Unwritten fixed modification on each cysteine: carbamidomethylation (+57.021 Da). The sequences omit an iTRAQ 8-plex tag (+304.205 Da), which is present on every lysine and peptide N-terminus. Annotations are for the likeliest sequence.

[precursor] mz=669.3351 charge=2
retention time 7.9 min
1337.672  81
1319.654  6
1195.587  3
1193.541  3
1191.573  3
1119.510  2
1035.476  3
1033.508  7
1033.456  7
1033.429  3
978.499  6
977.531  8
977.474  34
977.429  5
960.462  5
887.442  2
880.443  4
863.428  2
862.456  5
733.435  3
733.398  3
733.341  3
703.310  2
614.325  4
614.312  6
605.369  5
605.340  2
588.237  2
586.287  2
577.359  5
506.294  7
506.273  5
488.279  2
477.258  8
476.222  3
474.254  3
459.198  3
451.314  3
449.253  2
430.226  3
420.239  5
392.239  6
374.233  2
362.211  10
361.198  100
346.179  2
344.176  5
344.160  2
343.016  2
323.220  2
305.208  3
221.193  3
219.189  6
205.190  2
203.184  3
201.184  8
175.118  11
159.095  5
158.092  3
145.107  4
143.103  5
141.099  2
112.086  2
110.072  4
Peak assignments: 175.118 (y1), 361.198 (y2), 476.222 (y3), 733.341 (y5), 392.239 (b1), 506.294 (b2), 862.456 (b5), 977.474 (b6), 158.092 (y1-NH3), 344.176 (y2-NH3), 459.198 (y3-NH3), 588.237 (y4-NH3), 488.279 (b2-H2O), 960.462 (b6-NH3), 577.359 (a3), 1337.672 (precursor), 112.086 (immonium R-NH3)
Leading candidate: SNVQEN[+0.9840]WR
Est. probability: 99%
Modifications: deamidation on N6 | Precursor error: -9.1 ppm | Backbone bonds with an ion: 6 of 7 | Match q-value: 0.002 | Protein: Catalase (Ahy_A08g037744, A0A445BRP0) | Position in protein: 164-171 | Protein's organism: Arachis hypogaea | Order taken from the database: Q4-E5

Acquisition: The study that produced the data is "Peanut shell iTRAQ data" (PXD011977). The analysed material came from Arachis hypogaea. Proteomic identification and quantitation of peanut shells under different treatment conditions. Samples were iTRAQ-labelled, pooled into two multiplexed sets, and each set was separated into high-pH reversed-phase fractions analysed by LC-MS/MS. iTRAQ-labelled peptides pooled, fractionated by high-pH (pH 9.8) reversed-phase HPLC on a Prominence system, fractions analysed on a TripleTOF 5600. Digested with trypsin. Run on TripleTOF 5600.